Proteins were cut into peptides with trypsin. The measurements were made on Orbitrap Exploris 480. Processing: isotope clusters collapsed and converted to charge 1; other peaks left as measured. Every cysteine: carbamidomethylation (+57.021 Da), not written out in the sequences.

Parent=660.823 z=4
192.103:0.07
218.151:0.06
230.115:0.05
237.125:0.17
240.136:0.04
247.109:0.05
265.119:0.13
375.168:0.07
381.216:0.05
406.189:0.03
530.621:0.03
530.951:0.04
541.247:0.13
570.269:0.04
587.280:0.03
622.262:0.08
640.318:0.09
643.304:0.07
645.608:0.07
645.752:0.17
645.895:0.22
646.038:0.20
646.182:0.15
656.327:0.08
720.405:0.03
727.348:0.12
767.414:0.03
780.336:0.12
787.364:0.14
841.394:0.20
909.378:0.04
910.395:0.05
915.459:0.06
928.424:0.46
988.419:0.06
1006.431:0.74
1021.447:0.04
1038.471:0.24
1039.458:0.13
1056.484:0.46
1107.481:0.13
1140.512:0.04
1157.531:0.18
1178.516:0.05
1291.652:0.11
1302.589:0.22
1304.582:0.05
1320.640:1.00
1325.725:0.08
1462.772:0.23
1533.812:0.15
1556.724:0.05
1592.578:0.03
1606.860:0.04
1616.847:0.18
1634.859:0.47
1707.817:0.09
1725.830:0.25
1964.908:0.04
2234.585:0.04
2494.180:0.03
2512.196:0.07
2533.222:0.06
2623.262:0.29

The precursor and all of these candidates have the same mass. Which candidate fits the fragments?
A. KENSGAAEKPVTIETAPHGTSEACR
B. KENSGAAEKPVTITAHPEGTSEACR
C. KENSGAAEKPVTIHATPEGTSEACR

Answer C: KENSGAAEKPVTIHATPEGTSEACR.

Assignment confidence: confident
Marked peaks: 406.189 is y3, 622.262 is y5, 780.336 is y7, 909.378 is y8, 1006.431 is y9, 1107.481 is y10, 1178.516 is y11, 1725.830 is y16, 2512.196 is y24, 230.115 is b4²⁺, 587.280 is b6, 787.364 is b8, 915.459 is b9, 1325.725 is b13, 1462.772 is b14, 1533.812 is b15, 767.414 is b15²⁺, 1634.859 is b16, 988.419 is y9-H2O, 1707.817 is y16-H2O, 2494.180 is y24-H2O, 240.136 is b2-H2O, 1616.847 is b16-H2O, 1606.860 is a16, 656.327 is precursor-H2O⁴⁺, 1320.640 is precursor²⁺